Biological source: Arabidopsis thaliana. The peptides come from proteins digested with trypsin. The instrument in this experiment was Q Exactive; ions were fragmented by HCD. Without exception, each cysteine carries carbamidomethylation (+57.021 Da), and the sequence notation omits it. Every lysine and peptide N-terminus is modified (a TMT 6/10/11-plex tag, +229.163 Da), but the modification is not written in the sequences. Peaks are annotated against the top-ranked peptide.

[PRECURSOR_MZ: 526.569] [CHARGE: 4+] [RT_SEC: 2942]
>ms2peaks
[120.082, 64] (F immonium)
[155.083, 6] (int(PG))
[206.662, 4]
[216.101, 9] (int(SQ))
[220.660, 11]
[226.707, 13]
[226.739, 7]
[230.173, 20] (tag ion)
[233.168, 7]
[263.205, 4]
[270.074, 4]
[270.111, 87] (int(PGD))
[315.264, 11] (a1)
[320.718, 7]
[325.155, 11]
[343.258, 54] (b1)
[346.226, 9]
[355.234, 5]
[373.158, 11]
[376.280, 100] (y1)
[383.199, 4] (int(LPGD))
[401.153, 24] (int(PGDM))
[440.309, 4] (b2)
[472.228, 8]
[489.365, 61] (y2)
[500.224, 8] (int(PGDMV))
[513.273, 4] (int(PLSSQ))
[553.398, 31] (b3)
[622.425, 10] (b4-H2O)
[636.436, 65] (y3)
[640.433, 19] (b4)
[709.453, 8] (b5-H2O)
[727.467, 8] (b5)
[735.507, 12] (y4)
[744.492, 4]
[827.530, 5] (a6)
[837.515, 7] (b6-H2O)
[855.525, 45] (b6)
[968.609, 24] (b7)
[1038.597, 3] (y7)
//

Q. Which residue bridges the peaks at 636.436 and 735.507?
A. The gap comes to 99.071. The residue that fits is valine (V), residue mass 99.068.

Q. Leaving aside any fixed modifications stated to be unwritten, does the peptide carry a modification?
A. No modifications to list.

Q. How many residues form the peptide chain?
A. Number of residues: 15.

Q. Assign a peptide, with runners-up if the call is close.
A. IPLSSQLPGDMVFIK
Conf.: 99%
Runners-up: -

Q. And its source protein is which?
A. Photosystem II stability/assembly factor HCF136, chloroplastic (HCF136, O82660), residues 179 to 193; the same sequence is also encoded elsewhere (other genes: 2).

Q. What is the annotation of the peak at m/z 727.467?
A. Ion: b5. m/z: 727.467. Corresponds to the first 5 residues (IPLSS), charge 1+.

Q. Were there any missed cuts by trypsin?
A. Zero missed sites.

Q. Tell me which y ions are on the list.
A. y1, y2, y3, y4 and y7.